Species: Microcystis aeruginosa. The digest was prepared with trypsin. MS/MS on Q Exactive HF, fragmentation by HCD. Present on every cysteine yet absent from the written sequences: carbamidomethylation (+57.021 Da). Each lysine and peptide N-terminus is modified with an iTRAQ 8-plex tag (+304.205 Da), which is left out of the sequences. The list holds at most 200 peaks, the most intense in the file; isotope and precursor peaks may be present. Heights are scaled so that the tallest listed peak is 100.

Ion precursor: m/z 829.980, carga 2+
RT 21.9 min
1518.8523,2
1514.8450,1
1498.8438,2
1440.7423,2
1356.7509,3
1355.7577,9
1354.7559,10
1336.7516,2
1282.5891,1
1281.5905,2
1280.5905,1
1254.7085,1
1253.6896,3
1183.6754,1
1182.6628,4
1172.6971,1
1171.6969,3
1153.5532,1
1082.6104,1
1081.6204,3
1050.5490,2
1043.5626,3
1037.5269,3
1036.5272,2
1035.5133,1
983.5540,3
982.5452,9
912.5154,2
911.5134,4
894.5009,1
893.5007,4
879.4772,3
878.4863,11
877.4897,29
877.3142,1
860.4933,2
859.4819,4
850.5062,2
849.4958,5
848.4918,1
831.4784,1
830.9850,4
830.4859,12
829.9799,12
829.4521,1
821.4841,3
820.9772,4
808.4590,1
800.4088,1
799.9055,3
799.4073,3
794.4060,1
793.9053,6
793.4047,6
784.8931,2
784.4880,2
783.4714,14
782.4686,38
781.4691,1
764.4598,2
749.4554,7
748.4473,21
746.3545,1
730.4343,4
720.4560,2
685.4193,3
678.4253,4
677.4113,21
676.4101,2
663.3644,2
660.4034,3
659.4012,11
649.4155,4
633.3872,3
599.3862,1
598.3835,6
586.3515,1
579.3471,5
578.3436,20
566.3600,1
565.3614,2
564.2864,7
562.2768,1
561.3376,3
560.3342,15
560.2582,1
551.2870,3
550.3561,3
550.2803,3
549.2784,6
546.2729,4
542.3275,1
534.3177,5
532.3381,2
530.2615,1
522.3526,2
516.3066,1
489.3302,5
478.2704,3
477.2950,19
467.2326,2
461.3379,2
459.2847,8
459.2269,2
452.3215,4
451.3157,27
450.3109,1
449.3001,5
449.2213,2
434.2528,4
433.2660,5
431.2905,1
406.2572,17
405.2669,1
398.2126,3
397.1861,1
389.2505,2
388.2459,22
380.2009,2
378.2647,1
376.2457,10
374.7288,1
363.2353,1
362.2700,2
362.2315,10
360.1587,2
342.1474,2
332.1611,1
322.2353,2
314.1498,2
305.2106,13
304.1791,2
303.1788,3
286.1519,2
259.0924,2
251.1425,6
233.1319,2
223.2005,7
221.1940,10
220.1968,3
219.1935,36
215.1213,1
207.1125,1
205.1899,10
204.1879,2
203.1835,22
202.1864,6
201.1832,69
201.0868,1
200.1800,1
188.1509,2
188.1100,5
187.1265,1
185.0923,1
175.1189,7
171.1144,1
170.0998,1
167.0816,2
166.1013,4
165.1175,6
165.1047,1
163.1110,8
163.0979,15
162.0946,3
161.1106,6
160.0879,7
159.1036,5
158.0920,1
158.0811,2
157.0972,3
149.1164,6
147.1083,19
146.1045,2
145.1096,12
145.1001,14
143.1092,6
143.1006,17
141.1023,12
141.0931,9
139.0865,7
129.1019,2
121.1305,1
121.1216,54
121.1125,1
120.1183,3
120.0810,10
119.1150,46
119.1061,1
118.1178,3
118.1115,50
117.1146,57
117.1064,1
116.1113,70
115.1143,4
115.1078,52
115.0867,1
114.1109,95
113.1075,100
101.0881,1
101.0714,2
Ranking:
1. TATVAEPSFK, confident
Elemental formula: C61[13C]14H123N17[15N]2O22; Explained intensity: 60%; Backbone bonds with an ion: 9 of 9; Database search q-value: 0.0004; Protein: Carboxysome assembly protein CcmM (ccmM, B0JVM0); Order taken from the database: none
What each peak is: 451.32 y1 +K | 598.38 y2 +F | 685.42 y3 +S | 782.47 y4 +P | 911.51 y5 +E | 982.55 y6 +A | 1081.62 y7 +V | 1182.66 y8 +T | 1253.69 y9 +A | 406.26 b1 +T | 477.30 b2 +A | 578.34 b3 +T | 677.41 b4 +V | 748.45 b5 +A | 877.49 b6 +E | 764.46 y4-18 | 893.50 y5-18 | 459.28 b2-18 | 560.33 b3-18 | 659.40 b4-18 | 730.43 b5-18 | 859.48 b6-18 | 1043.56 b8-18 | 378.26 a1 | 449.30 a2 | 649.42 a4 | 720.46 a5 | 849.50 a6 | 820.98 precursor-18(2+) | 829.98 precursor(2+) | 314.15 internal PSF-18 | 332.16 internal PSF | 305.21 cleaved tag | 113.11 reporter ion | 114.11 reporter ion | 115.11 reporter ion | 115.11 reporter ion | 116.11 reporter ion | 117.11 reporter ion | 117.11 reporter ion | 118.11 reporter ion | 118.12 reporter ion | 119.11 reporter ion | 119.12 reporter ion | 120.12 reporter ion | 121.11 reporter ion | 121.12 reporter ion | 452.32 y1 isotope | 561.34 b3-18 isotope | 579.35 b3 isotope | 599.39 y2 isotope | 660.40 b4-18 isotope | 749.46 b5 isotope | 783.47 y4 isotope | 821.48 precursor-18(2+) isotope | 830.49 precursor(2+) isotope | 830.99 precursor(2+) 2nd isotope | 850.51 a6 isotope | 878.49 b6 isotope | 894.50 y5-18 isotope | 912.52 y5 isotope | 983.55 y6 isotope | 1183.68 y8 isotope